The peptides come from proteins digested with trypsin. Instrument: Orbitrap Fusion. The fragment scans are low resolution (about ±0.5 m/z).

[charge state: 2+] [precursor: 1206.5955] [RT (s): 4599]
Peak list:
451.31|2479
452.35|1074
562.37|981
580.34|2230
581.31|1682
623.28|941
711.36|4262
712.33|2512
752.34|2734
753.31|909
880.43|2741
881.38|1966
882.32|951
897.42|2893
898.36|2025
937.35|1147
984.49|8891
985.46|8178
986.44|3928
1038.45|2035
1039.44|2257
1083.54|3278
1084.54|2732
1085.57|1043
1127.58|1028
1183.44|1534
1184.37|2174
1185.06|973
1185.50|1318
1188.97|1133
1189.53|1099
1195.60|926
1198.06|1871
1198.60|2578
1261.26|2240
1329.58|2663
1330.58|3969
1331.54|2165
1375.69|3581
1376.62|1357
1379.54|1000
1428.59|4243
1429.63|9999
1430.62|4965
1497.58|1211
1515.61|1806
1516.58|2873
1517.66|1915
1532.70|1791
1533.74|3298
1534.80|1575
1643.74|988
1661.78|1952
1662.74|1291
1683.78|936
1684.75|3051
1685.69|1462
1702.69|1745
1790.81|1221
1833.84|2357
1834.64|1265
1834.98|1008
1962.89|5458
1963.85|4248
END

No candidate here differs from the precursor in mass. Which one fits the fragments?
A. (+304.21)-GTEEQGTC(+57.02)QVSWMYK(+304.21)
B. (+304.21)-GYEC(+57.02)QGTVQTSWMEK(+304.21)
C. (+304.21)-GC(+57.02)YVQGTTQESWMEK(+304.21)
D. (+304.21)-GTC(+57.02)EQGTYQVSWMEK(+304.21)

Option D. The number of matched b and y ions is 2 for A, 9 for B, 7 for C and 15 for D.

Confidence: confident
Annotation: 984.49 y5, 711.36 y3, 1428.59 b10, 1083.54 y6, 1684.75 b12-NH3, 897.42 y4, 880.43 b5, 752.34 b4, 1084.54 y6+i, 1329.58 b9, 712.33 y3+i, 451.31 y1, 580.34 y2, 1038.45 b7, 898.36 y4+i, 881.38 b5+i, 1515.61 b11, 1532.70 y10, 1183.44 b8-H2O, 1685.69 b12-NH3+i, 1497.58 b11-H2O, 937.35 b6, 1643.74 y11-NH3, 562.37 y2-H2O, 623.28 b3, 1683.78 b12-H2O, 753.31 b4+i